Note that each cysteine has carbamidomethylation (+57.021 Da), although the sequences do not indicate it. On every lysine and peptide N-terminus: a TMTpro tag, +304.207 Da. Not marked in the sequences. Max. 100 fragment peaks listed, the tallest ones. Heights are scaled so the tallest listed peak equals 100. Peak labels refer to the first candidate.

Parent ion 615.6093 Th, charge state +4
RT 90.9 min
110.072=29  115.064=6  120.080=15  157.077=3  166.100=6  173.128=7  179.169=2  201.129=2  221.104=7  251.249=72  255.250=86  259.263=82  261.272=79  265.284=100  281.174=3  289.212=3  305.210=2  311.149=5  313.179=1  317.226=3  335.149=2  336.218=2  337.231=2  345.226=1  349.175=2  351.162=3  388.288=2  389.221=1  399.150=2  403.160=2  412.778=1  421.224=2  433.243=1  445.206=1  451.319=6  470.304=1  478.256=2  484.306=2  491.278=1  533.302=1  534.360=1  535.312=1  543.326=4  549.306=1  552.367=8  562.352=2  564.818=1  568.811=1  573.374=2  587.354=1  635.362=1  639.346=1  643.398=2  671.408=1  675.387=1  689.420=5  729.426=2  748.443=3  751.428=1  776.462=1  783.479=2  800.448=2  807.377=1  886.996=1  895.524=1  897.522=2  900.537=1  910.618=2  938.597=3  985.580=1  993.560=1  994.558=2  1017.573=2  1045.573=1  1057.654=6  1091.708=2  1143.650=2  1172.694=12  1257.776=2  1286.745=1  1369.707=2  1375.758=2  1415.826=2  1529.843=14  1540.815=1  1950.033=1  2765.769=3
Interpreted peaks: [(110.072, "imm(H)"), (120.080, "imm(F)"), (336.218, "y3-H2O 2+"), (412.778, "b2 2+"), (451.319, "y1"), (534.360, "y2-H2O"), (543.326, "b4 2+"), (552.367, "y2"), (635.362, "y8-H2O 2+"), (643.398, "b6 2+"), (671.408, "y3-H2O"), (689.420, "y3"), (800.448, "y4-NH3"), (938.597, "b3"), (1172.694, "b5"), (1529.843, "b8")]
Possible sequences:
- KSNFSLEDIQHTK (prob. 0.99)
Modifications: only the fixed ones; Molecular formula: C91[13C]21H182N22[15N]6O32; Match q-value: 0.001

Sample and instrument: The sample was sourced from Cricetulus griseus. Sample conditions: run type: fraction series; strain: CHO-K1 GS; material: cells; extract: tryptic peptides, high pH reversed-phase fraction; fraction: fraction 3. Proteolytic enzyme: trypsin. The mass spectrometer was timsTOF Pro.